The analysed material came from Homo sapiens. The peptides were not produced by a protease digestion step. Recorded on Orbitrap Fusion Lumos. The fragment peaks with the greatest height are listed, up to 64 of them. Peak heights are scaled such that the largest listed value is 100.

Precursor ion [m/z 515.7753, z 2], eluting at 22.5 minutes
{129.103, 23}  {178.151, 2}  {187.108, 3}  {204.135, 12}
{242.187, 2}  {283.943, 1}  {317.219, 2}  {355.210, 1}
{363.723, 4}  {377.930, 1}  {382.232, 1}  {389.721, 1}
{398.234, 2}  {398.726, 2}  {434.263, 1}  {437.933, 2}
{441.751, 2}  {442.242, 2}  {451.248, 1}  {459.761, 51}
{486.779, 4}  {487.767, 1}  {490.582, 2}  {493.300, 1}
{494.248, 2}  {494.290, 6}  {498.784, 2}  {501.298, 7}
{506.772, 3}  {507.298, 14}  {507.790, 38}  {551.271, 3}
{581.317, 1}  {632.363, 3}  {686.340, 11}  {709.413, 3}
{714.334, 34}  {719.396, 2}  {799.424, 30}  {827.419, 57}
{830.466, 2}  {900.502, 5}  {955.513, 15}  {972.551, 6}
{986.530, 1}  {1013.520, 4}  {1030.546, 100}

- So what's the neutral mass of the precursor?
  1029.536 Da, found by subtracting 1.00728 from the m/z and multiplying the difference by 2.

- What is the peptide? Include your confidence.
  AERHGYIKG
Reliability: 0.99

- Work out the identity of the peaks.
  187.108 y2-NH3, 204.135 y2, 317.219 y3, 494.248 b4, 506.772 prec-H2O^2, 551.271 b5, 686.340 a6, 714.334 b6, 799.424 a7, 827.419 b7, 830.466 y7, 955.513 b8, 1030.546 prec

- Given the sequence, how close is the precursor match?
  The theoretical m/z is 515.7751, which gives an error of +0.5 ppm.